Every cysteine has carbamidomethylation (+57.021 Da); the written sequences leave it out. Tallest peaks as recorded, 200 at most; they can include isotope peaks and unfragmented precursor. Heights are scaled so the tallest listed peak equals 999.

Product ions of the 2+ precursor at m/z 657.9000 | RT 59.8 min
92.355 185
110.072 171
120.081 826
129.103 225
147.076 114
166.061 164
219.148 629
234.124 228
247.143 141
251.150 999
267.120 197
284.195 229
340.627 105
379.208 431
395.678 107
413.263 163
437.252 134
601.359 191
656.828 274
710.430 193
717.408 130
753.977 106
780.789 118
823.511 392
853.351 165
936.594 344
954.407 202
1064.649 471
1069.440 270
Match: LHQIIHTLLAR
Posterior probability: 0.99
Modifications: none
Theoretical neutral mass: 1313.7932 Da
Precursor error: -5.9 ppm
Matched intensity: 40%
Bonds covered: 5 of 10
Protein match: Nuclear Pore complex Protein (npp-9, Q86G90)
Precursor neutral mass: 1313.785 Da
Identified fragments:
mz,ion
251.150,b2
1064.649,y9
379.208,b3
823.511,y7
936.594,y8
710.430,y6
601.359,y10(2+)
110.072,imm(H)

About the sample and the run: Taxonomy: Caenorhabditis elegans. Conditions of this sample: material: whole worms; extract: tryptic digest of worm lysate. Proteins were subjected to digestion with trypsin. Measured on Q Exactive.